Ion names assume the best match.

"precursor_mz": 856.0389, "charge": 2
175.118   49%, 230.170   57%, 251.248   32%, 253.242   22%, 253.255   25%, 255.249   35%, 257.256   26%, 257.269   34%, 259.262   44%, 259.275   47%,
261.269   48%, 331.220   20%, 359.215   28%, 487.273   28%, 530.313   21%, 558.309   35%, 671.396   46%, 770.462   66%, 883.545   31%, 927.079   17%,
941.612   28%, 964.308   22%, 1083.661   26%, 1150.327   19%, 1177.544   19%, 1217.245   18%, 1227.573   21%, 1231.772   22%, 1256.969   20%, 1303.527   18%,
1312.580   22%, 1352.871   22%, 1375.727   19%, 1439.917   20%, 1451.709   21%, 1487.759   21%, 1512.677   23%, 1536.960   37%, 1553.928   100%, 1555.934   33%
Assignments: y1 +R (175.118), y8 (941.612), y12 (1352.871), b1 +[TMT6plex]-E (359.215), b2 +Q (487.273), b3 +A (558.309), b4 +L (671.396), b5 +V (770.462), b6 +L (883.545), b8 +LS (1083.661), b12 (1536.960), a1 (331.220), a3 (530.313), cleaved tag (230.170)
Likeliest peptide: [TMT6plex]-EQALVLLSVLIQR
Posterior probability: 0.99
Close rivals: -
Mods: a TMT 6/10/11-plex tag on the N-terminus
Theoretical neutral mass: 1710.0606 Da
Cleavages seen: 8 of 12
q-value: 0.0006
Precursor neutral mass: 1710.063 Da

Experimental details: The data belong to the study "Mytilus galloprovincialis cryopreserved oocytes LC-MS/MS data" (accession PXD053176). Taxon: Mytilus galloprovincialis. Recorded for this sample: material: oocytes; multiplexed conditions: seawater control, DMSO 1.5 M, ethylene glycol 1.5 M, each cryoprotectant with flash freezing or monitored slow freezing; fraction: 8. Digestion was done with trypsin. Analysis was carried out on LTQ Orbitrap Elite.